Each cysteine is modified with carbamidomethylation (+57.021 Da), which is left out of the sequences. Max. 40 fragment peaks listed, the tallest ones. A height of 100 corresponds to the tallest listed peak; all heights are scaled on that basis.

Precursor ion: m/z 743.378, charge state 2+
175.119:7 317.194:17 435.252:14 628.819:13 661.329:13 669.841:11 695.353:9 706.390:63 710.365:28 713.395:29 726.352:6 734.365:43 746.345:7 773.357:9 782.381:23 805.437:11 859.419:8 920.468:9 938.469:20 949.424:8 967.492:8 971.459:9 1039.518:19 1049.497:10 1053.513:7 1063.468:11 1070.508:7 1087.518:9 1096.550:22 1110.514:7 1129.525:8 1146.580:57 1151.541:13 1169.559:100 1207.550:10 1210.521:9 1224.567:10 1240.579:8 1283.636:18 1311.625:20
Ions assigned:
175.119 y1
317.194 y3
435.252 y8(2+)
661.329 y12-NH3(2+)
669.841 y12(2+)
713.395 y7
734.365 prec-H2O(2+)
773.357 b6
967.492 y9-NH3
1096.550 y10-NH3
1151.541 b10-H2O
1169.559 b10
1283.636 a12
1311.625 b12
Rank 1: FPQEDRPLADAAR (prob. 99%)
Chemical formula: C64H100N20O21
Share of listed intensity explained: 46%
Bond coverage: 5 of 12
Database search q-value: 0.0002
Source protein: Rhoptry protein 4 (ROP4, Q5Y808)
Residues: 380-392
Species: Toxoplasma gondii
Order not shown by the fragments: P2-D5, P7-D10

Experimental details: Organisms in this study: Homo sapiens and Toxoplasma gondii RH. Sample conditions: strain: RH AP2XII-1 mAID / AP2XI-2 mAID; material: infected human foreskin fibroblast cells; genotype: AP2XII-1 and AP2XI-2 conditional double knockdown (auxin-inducible degron); treatment: indole-3-acetic acid (AP2 depletion); time: 48 h; medium: DMEM with 10% fetal bovine serum. Proteolysis was carried out with trypsin. Measurements were performed with Q Exactive HF as the instrument.